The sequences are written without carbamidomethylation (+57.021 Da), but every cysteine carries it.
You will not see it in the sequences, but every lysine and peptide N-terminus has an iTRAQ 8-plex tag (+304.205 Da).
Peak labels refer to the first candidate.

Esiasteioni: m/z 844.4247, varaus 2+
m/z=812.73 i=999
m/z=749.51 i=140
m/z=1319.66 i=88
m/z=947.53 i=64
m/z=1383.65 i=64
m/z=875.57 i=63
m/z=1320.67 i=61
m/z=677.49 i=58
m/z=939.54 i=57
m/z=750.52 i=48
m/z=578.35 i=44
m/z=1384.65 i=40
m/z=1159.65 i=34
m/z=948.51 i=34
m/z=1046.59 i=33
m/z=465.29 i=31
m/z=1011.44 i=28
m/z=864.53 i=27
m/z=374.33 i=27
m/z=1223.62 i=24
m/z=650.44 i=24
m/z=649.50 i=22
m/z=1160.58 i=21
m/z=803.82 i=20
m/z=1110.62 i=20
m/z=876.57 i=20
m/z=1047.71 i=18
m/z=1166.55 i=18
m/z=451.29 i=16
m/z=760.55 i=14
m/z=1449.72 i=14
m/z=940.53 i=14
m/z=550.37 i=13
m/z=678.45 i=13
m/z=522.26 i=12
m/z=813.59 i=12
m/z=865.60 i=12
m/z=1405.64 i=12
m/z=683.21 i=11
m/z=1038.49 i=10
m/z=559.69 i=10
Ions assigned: 451.29 y3+, 465.29 b1+, 550.37 a2+, 578.35 b2+, 649.50 a3+, 650.44 y5+, 677.49 b3+, 678.45 b3+ 13C, 749.51 y6+, 750.52 y6+ 13C, 864.53 y7+, 865.60 y7+ 13C, 939.54 b5+, 940.53 b5+ 13C, 1011.44 y8+, 1223.62 y10+
Call: CLVM(+15.99)DVQAFER
Posterior probability: 0.99
Competing matches: none in contention
PTMs: oxidation on M4
Share of listed intensity explained: 25%
Cleavages seen: 7 of 10
Protein match: cAMP-dependent protein kinase type II-alpha regulatory subunit (Prkar2a, P12368)
Neutral mass: 1686.835 Da
Order taken from the database: Q7-A8, F9-R11

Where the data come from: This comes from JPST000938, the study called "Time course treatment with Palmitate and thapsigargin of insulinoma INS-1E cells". The sample is from Rattus rattus. Sample details: material: INS-1E insulinoma cells; strain: INS-1E. For digestion, trypsin was used. Instrument = LTQ Orbitrap Velos; fragmentation = CID. Fragments were measured at unit resolution, so match them within 0.5 m/z.